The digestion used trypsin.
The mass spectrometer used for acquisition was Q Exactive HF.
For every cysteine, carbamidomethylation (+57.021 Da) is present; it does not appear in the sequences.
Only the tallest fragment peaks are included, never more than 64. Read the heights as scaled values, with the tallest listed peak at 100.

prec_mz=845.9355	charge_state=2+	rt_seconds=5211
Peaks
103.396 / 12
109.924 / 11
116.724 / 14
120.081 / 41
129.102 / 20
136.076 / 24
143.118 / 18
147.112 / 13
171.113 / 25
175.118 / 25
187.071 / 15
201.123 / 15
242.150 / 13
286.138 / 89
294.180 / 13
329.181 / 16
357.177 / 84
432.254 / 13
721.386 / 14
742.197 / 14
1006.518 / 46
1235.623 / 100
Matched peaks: [(147.112, "y1 +K"), (294.180, "y2 +F"), (721.386, "y6"), (1006.518, "y9 +GEV"), (1235.623, "y11 +TQ"), (171.113, "b2 +AV"), (286.138, "b3 +D"), (357.177, "b4 +A"), (129.102, "y1-18"), (143.118, "a2"), (329.181, "a4"), (187.071, "int. DA"), (201.123, "int. VT"), (120.081, "imm F")]
Matches:
1) AVDAVTQGEVGQEIFK: 99%
Modifications: none
Chemical formula: C74H119N19O26
Share of listed intensity explained: 80%
Bond coverage: 8 of 15
Neutral mass: 1689.856 Da
Order not shown by the fragments: A1-V2, T6-Q7, G8-V10, G11-I14